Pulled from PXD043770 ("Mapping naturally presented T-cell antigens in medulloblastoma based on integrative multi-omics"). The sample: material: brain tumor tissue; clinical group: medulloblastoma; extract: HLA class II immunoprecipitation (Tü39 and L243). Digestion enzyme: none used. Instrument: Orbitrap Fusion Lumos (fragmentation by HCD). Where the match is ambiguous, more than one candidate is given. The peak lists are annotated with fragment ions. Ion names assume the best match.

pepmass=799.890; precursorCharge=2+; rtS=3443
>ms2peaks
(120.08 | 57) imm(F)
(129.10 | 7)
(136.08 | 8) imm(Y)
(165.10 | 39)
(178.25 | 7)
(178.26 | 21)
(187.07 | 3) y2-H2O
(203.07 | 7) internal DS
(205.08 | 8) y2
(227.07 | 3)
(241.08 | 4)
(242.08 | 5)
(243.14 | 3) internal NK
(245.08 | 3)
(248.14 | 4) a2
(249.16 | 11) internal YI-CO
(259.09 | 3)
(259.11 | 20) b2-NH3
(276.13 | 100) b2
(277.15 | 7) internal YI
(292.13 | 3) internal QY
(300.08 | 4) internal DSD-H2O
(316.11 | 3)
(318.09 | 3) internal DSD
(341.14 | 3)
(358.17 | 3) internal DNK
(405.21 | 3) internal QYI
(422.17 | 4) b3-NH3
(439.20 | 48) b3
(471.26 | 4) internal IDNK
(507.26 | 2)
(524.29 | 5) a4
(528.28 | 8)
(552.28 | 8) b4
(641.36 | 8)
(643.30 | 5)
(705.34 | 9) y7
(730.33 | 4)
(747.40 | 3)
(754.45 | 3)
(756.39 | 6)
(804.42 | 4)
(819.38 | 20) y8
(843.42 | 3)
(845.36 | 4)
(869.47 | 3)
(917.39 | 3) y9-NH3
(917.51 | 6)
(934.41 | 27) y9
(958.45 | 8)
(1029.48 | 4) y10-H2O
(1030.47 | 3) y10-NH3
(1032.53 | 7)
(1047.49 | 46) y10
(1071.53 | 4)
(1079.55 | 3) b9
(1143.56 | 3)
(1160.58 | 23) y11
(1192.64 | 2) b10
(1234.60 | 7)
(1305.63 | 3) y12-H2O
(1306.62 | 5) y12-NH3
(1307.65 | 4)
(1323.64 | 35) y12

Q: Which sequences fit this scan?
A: FQYIIDNKGIDSDA (secure)